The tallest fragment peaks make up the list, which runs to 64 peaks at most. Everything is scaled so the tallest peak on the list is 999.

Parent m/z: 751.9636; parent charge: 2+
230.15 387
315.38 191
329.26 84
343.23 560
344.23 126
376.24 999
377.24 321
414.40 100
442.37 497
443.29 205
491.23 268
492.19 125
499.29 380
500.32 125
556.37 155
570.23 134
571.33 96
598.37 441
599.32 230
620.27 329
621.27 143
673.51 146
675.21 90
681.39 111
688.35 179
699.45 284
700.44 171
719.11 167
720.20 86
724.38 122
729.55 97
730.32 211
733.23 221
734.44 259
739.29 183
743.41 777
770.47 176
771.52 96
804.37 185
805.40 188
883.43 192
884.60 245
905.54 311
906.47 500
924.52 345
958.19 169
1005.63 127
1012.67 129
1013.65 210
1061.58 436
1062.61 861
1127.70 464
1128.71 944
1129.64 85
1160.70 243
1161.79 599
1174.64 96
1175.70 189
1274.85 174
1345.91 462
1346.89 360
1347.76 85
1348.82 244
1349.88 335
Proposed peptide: [+229.1629]-LVGVTAIEDK[+229.1629]
Assignment confidence: 99%
Chemical formula: C62[13C]8H121N13[15N]2O20; Theoretical neutral mass: 1501.9121 Da; Error: +0.3 ppm; Matched intensity: 47%; Cleavages seen: 9 of 9; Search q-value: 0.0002; Protein: Phospholipid-transporting ATPase (PAPYR_2665, A0ABQ8URX3); Position in protein: 692-701; Measured neutral mass: 1501.913 Da; Residues whose order the peaks leave open: none
Annotation:
230.15 387 ?
315.38 191 a1
329.26 84 ?
343.23 560 b1
344.23 126 ?
376.24 999 y1
377.24 321 y1 isotope
414.40 100 a2
442.37 497 b2
443.29 205 b2 isotope
491.23 268 y2
492.19 125 ?
499.29 380 b3
500.32 125 b3 isotope
556.37 155 ?
570.23 134 ?
571.33 96 ?
598.37 441 b4
599.32 230 b4 isotope
620.27 329 y3
621.27 143 y3 isotope
673.51 146 ?
675.21 90 ?
681.39 111 b5-H2O
688.35 179 ?
699.45 284 b5
700.44 171 ?
719.11 167 ?
720.20 86 ?
724.38 122 ?
729.55 97 ?
730.32 211 ?
733.23 221 ?
734.44 259 ?
739.29 183 ?
743.41 777 p-H2O++
770.47 176 b6
771.52 96 b6 isotope
804.37 185 y5
805.40 188 ?
883.43 192 b7
884.60 245 ?
905.54 311 y6
906.47 500 ?
924.52 345 ?
958.19 169 ?
1005.63 127 ?
1012.67 129 b8
1013.65 210 ?
1061.58 436 y8
1062.61 861 ?
1127.70 464 b9
1128.71 944 ?
1129.64 85 ?
1160.70 243 y9
1161.79 599 ?
1174.64 96 ?
1175.70 189 ?
1274.85 174 ?
1345.91 462 ?
1346.89 360 ?
1347.76 85 ?
1348.82 244 ?
1349.88 335 ?

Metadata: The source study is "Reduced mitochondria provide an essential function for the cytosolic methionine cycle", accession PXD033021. This one is from Paratrimastix pyriformis. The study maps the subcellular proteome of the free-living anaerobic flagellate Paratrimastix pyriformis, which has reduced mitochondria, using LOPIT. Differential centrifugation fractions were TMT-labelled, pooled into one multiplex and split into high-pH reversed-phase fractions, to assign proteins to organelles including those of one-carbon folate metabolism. Experimental condition: material: cells; tmt channels: differential centrifugation subcellular fractions (LOPIT). Protease for the digest: trypsin. Spectra from Orbitrap Fusion, fragmentation method CID. Fragments were measured at unit resolution, so match them within 0.5 m/z.